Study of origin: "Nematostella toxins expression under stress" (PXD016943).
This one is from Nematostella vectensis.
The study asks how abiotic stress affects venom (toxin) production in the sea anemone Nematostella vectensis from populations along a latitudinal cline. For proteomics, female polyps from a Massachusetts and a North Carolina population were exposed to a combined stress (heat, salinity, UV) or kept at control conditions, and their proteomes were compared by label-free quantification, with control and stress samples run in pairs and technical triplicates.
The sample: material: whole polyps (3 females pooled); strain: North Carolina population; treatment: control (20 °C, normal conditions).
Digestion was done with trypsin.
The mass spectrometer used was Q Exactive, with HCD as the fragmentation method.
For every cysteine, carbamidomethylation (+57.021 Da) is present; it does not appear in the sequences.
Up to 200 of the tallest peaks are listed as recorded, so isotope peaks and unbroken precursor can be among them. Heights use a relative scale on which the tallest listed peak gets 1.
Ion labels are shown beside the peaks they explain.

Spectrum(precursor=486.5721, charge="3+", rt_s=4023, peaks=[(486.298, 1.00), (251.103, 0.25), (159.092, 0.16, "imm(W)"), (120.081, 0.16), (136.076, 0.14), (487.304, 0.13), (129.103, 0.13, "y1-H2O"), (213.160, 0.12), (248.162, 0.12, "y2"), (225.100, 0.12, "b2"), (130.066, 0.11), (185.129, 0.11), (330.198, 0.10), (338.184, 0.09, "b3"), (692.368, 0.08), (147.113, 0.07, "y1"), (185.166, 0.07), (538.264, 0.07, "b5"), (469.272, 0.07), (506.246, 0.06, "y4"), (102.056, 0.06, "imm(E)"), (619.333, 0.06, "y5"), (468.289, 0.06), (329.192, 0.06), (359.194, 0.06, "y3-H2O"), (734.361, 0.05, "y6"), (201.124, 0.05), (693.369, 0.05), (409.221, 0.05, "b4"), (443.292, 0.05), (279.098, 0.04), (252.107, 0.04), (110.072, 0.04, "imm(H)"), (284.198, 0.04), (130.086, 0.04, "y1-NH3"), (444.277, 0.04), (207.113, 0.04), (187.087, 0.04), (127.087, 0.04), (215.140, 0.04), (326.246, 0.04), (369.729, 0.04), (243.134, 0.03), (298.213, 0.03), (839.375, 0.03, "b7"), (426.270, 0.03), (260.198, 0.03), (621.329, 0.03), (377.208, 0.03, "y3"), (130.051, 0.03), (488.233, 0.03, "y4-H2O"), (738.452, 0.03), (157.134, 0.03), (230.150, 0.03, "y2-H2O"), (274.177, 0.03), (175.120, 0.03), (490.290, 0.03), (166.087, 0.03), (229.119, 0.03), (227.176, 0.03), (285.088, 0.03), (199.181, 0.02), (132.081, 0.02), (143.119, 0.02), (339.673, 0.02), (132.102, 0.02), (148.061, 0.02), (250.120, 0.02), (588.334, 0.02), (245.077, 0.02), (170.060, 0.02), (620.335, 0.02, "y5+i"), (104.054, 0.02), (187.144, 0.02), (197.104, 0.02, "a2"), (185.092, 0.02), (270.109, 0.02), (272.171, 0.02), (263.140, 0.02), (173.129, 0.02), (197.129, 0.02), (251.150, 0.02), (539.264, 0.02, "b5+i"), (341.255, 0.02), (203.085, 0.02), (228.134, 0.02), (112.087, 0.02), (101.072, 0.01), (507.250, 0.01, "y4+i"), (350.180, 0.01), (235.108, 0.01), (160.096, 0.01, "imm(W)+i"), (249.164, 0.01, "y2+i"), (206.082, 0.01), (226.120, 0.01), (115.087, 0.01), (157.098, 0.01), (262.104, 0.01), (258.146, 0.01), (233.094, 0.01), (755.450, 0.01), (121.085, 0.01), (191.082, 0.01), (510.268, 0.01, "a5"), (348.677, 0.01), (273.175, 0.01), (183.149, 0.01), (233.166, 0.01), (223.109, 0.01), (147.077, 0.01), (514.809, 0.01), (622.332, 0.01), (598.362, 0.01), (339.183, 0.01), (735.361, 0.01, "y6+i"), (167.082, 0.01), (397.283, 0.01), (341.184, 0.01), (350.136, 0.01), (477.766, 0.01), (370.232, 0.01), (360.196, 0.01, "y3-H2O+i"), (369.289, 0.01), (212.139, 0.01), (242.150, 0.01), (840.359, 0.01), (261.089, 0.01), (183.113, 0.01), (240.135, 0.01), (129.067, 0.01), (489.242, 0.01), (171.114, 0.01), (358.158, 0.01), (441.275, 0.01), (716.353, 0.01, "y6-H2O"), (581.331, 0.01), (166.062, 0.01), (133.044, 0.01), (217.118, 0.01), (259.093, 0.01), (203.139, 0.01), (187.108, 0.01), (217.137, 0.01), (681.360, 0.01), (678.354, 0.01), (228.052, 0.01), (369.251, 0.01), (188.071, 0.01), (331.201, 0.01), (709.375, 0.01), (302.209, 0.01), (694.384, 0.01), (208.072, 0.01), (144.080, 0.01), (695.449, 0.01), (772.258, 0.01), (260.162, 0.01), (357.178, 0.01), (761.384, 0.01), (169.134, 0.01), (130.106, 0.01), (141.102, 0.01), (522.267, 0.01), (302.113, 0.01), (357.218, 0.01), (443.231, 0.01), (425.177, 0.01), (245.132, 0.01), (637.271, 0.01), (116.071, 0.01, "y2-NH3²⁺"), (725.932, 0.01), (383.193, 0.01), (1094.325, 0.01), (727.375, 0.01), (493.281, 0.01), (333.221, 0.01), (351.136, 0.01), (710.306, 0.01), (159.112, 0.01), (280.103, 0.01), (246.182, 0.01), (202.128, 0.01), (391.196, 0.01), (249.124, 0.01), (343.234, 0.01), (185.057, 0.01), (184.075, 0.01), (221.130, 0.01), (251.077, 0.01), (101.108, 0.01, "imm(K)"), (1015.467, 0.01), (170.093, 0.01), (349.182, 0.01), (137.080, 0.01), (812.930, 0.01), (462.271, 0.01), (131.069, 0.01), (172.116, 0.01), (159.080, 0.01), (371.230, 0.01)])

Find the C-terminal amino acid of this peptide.
Lysine, written K.

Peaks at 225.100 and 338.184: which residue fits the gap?
It works out to 113.084, which fits leucine or isoleucine (L/I) (residue mass 113.084).

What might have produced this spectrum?
SHIAEWDLEETK
Match probability: 99%

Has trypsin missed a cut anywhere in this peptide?
None were missed.

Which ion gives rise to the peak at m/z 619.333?
The signal at m/z 619.333 is annotated y5: the last 5 residues (LEETK), charge 1+.